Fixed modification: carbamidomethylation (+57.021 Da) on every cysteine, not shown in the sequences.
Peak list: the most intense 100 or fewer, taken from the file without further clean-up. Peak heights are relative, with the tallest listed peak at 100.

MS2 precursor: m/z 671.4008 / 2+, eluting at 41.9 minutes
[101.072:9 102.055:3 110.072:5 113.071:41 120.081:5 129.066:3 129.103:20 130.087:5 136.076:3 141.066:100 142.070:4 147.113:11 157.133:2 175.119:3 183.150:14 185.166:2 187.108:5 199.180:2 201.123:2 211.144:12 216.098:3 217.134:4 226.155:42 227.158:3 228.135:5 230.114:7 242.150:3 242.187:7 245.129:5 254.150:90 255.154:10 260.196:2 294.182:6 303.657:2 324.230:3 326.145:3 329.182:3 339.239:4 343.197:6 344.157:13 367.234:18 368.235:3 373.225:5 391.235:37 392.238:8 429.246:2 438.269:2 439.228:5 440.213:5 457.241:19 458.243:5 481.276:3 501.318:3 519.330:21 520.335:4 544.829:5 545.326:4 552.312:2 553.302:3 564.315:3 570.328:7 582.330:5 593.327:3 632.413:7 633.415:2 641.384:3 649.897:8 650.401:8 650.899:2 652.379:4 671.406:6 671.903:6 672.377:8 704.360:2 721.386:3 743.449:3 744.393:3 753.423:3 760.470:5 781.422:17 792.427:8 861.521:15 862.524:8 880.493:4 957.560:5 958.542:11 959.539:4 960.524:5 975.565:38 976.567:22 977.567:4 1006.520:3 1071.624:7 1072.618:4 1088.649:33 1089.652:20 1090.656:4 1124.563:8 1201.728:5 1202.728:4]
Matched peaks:
  147.11 y1
  294.18 y2
  391.24 y3
  519.33 y4
  632.41 y5
  760.47 y6
  861.52 y7
  975.57 y8
  1088.65 y9
  544.83 y9++
  1201.73 y10
  141.07 b1
  254.15 b2
  367.23 b3
  481.28 b4
  582.33 b5
  129.10 y1-H2O
  130.09 y1-NH3
  373.23 y3-H2O
  501.32 y4-H2O
  743.45 y6-NH3
  957.56 y8-H2O
  958.54 y8-NH3
  1071.62 y9-NH3
  564.32 b5-H2O
  113.07 a1
  226.16 a2
  339.24 a3
  216.10 int NT
  217.13 int PF-CO
  228.14 int IN
  230.11 int TQ
  242.15 int QI
  242.19 int IK
  245.13 int PF
  326.15 int NTQ-H2O
  329.18 int INT
  343.20 int TQI
  344.16 int NTQ
  457.24 int INTQ
  101.07 imm Q
  120.08 imm F
  142.07 b1 13C
  227.16 a2 13C
  255.15 b2 13C
  368.24 b3 13C
  392.24 y3 13C
  458.24 int INTQ 13C
  520.34 y4 13C
  633.42 y5 13C
  862.52 y7 13C
  959.54 y8-NH3 13C
  976.57 y8 13C
  977.57 y8 13C2
  1072.62 y9-NH3 13C
  1089.65 y9 13C
  1090.66 y9 13C2
  1202.73 y10 13C
Match: (carb)-PIINTQIKPFK
Posterior probability: 0.85
Other candidates: other - 0.15
Theoretical neutral mass: 1340.7816 Da
Error: +4.0 ppm
Share of listed intensity explained: 79%
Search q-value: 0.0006
Neutral mass: 1340.787 Da

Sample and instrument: Sample species: Burkholderia sp. H5.7(2011). Sample conditions: strain: SRS-46; genome: SAMN08567954; material: cells; treatment: untreated (no uranium); dose: 0 µM uranium; time: 1 day; medium: 4 M medium with 0.04% yeast extract. Digestion of the proteins employed trypsin. The experiment used Q Exactive as its mass spectrometer.